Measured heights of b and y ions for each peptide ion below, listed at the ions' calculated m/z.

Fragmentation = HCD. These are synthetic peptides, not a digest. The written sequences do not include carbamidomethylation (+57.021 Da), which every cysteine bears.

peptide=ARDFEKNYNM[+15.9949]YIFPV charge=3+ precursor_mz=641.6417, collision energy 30
m/z: 215.139 Int.: 100 y(2)
m/z: 781.359 Int.: 11 b(12)^2
m/z: 724.817 Int.: 10 b(11)^2
m/z: 362.207 Int.: 8 y(3)
m/z: 643.285 Int.: 8 b(10)^2
m/z: 619.283 Int.: 8 b(5)
m/z: 854.893 Int.: 6 b(13)^2
m/z: 569.767 Int.: 2 b(9)^2
m/z: 861.421 Int.: 2 b(7)
m/z: 228.146 Int.: 2 b(2)
m/z: 747.378 Int.: 2 b(6)
m/z: 1024.485 Int.: 2 b(8)
m/z: 343.172 Int.: 2 b(3)
m/z: 1138.528 Int.: 1 b(9)
m/z: 118.086 Int.: 1 y(1)

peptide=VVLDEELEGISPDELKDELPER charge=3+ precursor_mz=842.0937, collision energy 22
m/z: 714.354 Int.: 100 y(12)^2
m/z: 799.407 Int.: 99 y(14)^2
m/z: 1163.568 Int.: 76 y(20)^2
m/z: 199.144 Int.: 76 b(2)
m/z: 863.928 Int.: 62 y(15)^2
m/z: 1107.026 Int.: 42 y(19)^2
m/z: 920.470 Int.: 34 y(16)^2
m/z: 670.838 Int.: 32 y(11)^2
m/z: 984.992 Int.: 23 y(17)^2
m/z: 312.228 Int.: 17 b(3)
m/z: 1049.513 Int.: 17 y(18)^2
m/z: 685.340 Int.: 16 b(6)
m/z: 927.467 Int.: 15 b(8)
m/z: 770.896 Int.: 15 y(13)^2
m/z: 798.424 Int.: 14 b(7)
m/z: 1097.573 Int.: 11 b(10)
m/z: 556.298 Int.: 10 b(5)
m/z: 427.255 Int.: 10 b(4)
m/z: 984.488 Int.: 8 b(9)
m/z: 401.214 Int.: 5 y(3)
m/z: 643.341 Int.: 5 y(5)
m/z: 1184.604 Int.: 5 b(11)
m/z: 1213.103 Int.: 4 y(21)^2
m/z: 758.368 Int.: 4 y(6)
m/z: 514.298 Int.: 3 y(4)
m/z: 500.277 Int.: 3 y(8)^2
m/z: 564.798 Int.: 2 y(9)^2
m/z: 175.119 Int.: 2 y(1)
m/z: 443.735 Int.: 2 y(7)^2
m/z: 1427.701 Int.: 2 y(12)
m/z: 1340.669 Int.: 2 y(11)
m/z: 886.463 Int.: 1 y(7)
m/z: 304.162 Int.: 1 y(2)

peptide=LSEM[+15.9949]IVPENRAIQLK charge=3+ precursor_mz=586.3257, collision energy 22
m/z: 534.812 Int.: 100 y(9)^2
m/z: 584.346 Int.: 60 y(10)^2
m/z: 714.406 Int.: 44 y(12)^2
m/z: 640.888 Int.: 43 y(11)^2
m/z: 822.443 Int.: 42 y(14)^2
m/z: 778.927 Int.: 39 y(13)^2
m/z: 201.123 Int.: 18 b(2)
m/z: 421.764 Int.: 12 y(7)^2
m/z: 477.201 Int.: 9 b(4)
m/z: 590.285 Int.: 8 b(5)
m/z: 689.354 Int.: 8 b(6)
m/z: 330.166 Int.: 5 b(3)
m/z: 1068.616 Int.: 4 y(9)
m/z: 749.390 Int.: 3 b(13)^2
m/z: 147.113 Int.: 2 y(1)
m/z: 486.285 Int.: 1 y(8)^2
m/z: 915.449 Int.: 1 b(8)
m/z: 805.932 Int.: 1 b(14)^2
m/z: 260.197 Int.: 1 y(2)
m/z: 388.255 Int.: 1 y(3)
m/z: 593.300 Int.: 1 b(10)^2
m/z: 786.407 Int.: 1 b(7)
m/z: 842.521 Int.: 1 y(7)
m/z: 364.742 Int.: 1 y(6)^2

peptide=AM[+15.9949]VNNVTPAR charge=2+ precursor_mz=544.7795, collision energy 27
m/z: 870.479 Int.: 100 y(8)
m/z: 444.257 Int.: 64 y(4)
m/z: 771.411 Int.: 63 y(7)
m/z: 343.209 Int.: 57 y(3)
m/z: 219.080 Int.: 56 b(2)
m/z: 657.368 Int.: 26 y(6)
m/z: 543.325 Int.: 23 y(5)
m/z: 318.148 Int.: 20 b(3)
m/z: 645.302 Int.: 13 b(6)
m/z: 509.261 Int.: 9 y(9)^2
m/z: 546.234 Int.: 8 b(5)
m/z: 746.350 Int.: 8 b(7)
m/z: 175.119 Int.: 6 y(1)
m/z: 435.743 Int.: 6 y(8)^2
m/z: 432.191 Int.: 5 b(4)
m/z: 246.156 Int.: 1 y(2)
m/z: 386.209 Int.: 1 y(7)^2

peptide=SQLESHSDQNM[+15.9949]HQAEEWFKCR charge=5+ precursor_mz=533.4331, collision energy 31
m/z: 216.098 Int.: 100 b(2)
m/z: 463.245 Int.: 82 y(3)
m/z: 610.313 Int.: 82 y(4)
m/z: 580.241 Int.: 44 b(15)^3
m/z: 695.820 Int.: 42 y(10)^2
m/z: 398.700 Int.: 36 y(5)^2
m/z: 661.281 Int.: 32 y(15)^3
m/z: 563.261 Int.: 31 y(8)^2
m/z: 335.150 Int.: 29 y(2)
m/z: 627.290 Int.: 29 y(9)^2
m/z: 796.392 Int.: 28 y(5)
m/z: 305.660 Int.: 21 y(4)^2
m/z: 175.119 Int.: 18 y(1)
m/z: 632.270 Int.: 15 y(14)^3
m/z: 735.978 Int.: 15 y(17)^3
m/z: 991.418 Int.: 12 y(15)^2
m/z: 706.967 Int.: 12 y(16)^3
m/z: 1125.515 Int.: 11 y(8)
m/z: 925.435 Int.: 6 y(6)
m/z: 232.126 Int.: 5 y(3)^2
m/z: 637.259 Int.: 4 b(11)^2
m/z: 329.182 Int.: 4 b(3)
m/z: 458.225 Int.: 3 b(4)
m/z: 385.177 Int.: 3 b(7)^2

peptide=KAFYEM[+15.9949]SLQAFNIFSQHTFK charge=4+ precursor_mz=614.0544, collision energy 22
m/z: 734.373 Int.: 100 y(12)^2
m/z: 670.343 Int.: 42 y(11)^2
m/z: 873.381 Int.: 27 b(7)
m/z: 634.825 Int.: 19 y(10)^2
m/z: 393.678 Int.: 15 b(6)^2
m/z: 834.431 Int.: 14 y(14)^2
m/z: 437.194 Int.: 14 b(7)^2
m/z: 790.915 Int.: 12 y(13)^2
m/z: 639.314 Int.: 9 b(5)
m/z: 557.766 Int.: 8 b(9)^2
m/z: 493.736 Int.: 8 b(8)^2
m/z: 786.349 Int.: 7 b(6)
m/z: 894.447 Int.: 6 y(7)
m/z: 986.465 Int.: 6 b(8)
m/z: 510.271 Int.: 6 b(4)
m/z: 527.612 Int.: 5 y(13)^3
m/z: 593.284 Int.: 5 b(10)^2
m/z: 747.378 Int.: 5 y(6)
m/z: 489.917 Int.: 5 y(12)^3
m/z: 347.208 Int.: 4 b(3)
m/z: 561.291 Int.: 4 y(9)^2
m/z: 447.727 Int.: 4 y(7)^2
m/z: 200.139 Int.: 3 b(2)
m/z: 605.635 Int.: 3 y(15)^3
m/z: 780.382 Int.: 2 b(13)^2
m/z: 147.113 Int.: 2 y(1)
m/z: 423.552 Int.: 2 y(10)^3
m/z: 907.948 Int.: 2 y(15)^2
m/z: 294.181 Int.: 1 y(2)
m/z: 395.229 Int.: 1 y(3)
m/z: 703.003 Int.: 1 y(17)^3
m/z: 447.231 Int.: 1 y(11)^3
m/z: 532.288 Int.: 1 y(4)
m/z: 504.269 Int.: 1 y(8)^2
m/z: 1007.531 Int.: 1 y(8)
m/z: 374.193 Int.: 1 y(6)^2
m/z: 723.840 Int.: 1 b(12)^2
m/z: 648.649 Int.: 1 y(16)^3

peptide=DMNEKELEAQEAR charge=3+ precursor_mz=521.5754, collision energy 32
m/z: 574.294 Int.: 100 y(5)
m/z: 503.257 Int.: 62 y(4)
m/z: 375.199 Int.: 54 y(3)
m/z: 175.119 Int.: 47 y(1)
m/z: 703.337 Int.: 45 y(6)
m/z: 816.421 Int.: 40 y(7)
m/z: 658.826 Int.: 37 y(11)^2
m/z: 747.298 Int.: 34 b(6)
m/z: 246.156 Int.: 31 y(2)
m/z: 537.283 Int.: 22 y(9)^2
m/z: 860.382 Int.: 16 b(7)
m/z: 247.075 Int.: 11 b(2)
m/z: 1073.559 Int.: 7 y(9)
m/z: 490.160 Int.: 6 b(4)
m/z: 361.118 Int.: 4 b(3)

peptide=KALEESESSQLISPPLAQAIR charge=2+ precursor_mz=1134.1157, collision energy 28
m/z: 865.525 Int.: 100 y(8)
m/z: 952.557 Int.: 88 y(9)
m/z: 1315.674 Int.: 42 b(12)
m/z: 1065.641 Int.: 32 y(10)
m/z: 1402.706 Int.: 32 b(13)
m/z: 1202.590 Int.: 22 b(11)
m/z: 1178.726 Int.: 17 y(11)
m/z: 1089.506 Int.: 13 b(10)
m/z: 787.383 Int.: 10 b(7)
m/z: 961.447 Int.: 9 b(9)
m/z: 558.336 Int.: 9 y(5)
m/z: 1393.816 Int.: 8 y(13)
m/z: 1306.784 Int.: 8 y(12)
m/z: 175.119 Int.: 7 y(1)
m/z: 874.415 Int.: 7 b(8)
m/z: 571.309 Int.: 7 b(5)
m/z: 487.299 Int.: 6 y(4)
m/z: 1480.848 Int.: 5 y(14)
m/z: 768.473 Int.: 5 y(7)
m/z: 442.266 Int.: 5 b(4)
m/z: 359.240 Int.: 4 y(3)
m/z: 658.341 Int.: 4 b(6)
m/z: 1696.923 Int.: 4 y(16)
m/z: 313.223 Int.: 2 b(3)